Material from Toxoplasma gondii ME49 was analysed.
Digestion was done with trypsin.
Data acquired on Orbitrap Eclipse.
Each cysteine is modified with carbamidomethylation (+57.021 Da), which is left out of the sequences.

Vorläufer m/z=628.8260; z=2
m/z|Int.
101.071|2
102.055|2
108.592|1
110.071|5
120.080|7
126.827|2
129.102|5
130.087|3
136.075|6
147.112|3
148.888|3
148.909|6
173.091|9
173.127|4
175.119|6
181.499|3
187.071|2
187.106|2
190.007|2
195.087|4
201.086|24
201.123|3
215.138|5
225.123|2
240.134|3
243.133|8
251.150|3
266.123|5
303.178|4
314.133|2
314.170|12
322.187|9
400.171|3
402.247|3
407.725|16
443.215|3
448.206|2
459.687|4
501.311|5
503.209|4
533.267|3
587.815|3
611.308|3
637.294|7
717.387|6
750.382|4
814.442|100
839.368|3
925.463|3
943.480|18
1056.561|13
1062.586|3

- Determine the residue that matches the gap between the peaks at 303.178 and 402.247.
  They sit 99.069 apart, and that matches valine (V) (residue mass 99.068).

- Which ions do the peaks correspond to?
  y1 at 175.119; y3 at 303.178; y4 at 402.247; y5 at 501.311; y7 at 717.387; y8 at 814.442; y8^2 at 407.725; y9 at 943.480; y10 at 1056.561; b2 at 201.086; b3 at 314.170; b4 at 443.215; y9-18 at 925.463; a2 at 173.091; EL-28 internal at 215.138; EL-18 internal at 225.123; EL internal at 243.133; EPS internal at 314.133; Imm-E at 102.055

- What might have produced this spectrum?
  * AELEPSEVVAGR - confident

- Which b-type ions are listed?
  b2, b3 and b4.

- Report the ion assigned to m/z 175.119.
  Ion y1 is the peak at m/z 175.119: the last residue (R), charge 1+.

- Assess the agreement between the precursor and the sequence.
  Taking 628.8277 as the calculated m/z, the error equals -2.7 ppm.

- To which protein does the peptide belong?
  Uncharacterized protein (TGME49_294970, A0A125YSB8), residues 547 to 558.